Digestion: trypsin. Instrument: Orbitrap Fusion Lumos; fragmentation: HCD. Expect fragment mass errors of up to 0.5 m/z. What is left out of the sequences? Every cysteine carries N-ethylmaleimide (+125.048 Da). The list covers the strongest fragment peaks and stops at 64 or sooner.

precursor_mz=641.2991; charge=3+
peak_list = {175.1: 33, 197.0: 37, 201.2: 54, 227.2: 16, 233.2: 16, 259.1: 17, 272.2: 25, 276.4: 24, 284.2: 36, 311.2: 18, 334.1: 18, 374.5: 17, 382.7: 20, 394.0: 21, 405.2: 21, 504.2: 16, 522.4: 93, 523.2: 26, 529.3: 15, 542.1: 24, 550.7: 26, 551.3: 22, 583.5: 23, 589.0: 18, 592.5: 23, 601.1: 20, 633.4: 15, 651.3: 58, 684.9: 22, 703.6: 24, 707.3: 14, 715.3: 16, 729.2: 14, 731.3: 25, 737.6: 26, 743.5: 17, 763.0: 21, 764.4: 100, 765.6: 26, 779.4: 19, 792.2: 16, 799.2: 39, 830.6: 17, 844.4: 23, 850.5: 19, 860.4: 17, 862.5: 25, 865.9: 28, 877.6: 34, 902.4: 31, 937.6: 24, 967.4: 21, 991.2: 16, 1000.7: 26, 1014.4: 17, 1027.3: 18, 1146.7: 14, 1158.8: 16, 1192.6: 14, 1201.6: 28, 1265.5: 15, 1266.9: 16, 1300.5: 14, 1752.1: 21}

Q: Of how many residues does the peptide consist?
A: A total of 16 residues.

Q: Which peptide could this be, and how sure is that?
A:
1) EEEGPSTSCILESLFR: 99%

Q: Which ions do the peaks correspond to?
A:
y1	175.1
y4	522.4
y5	651.3
y6	764.4
y6^2+	382.7
y7	877.6
y9	1192.6
b2	259.1
b5	542.1
y4-H2O	504.2
y5-H2O	633.4
y7-NH3	860.4
b8-H2O	799.2
b9-H2O	1027.3
y6 isotope	765.6

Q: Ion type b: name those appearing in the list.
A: b2 and b5.

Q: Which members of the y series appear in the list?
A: y1, y4, y5, y6, y7 and y9.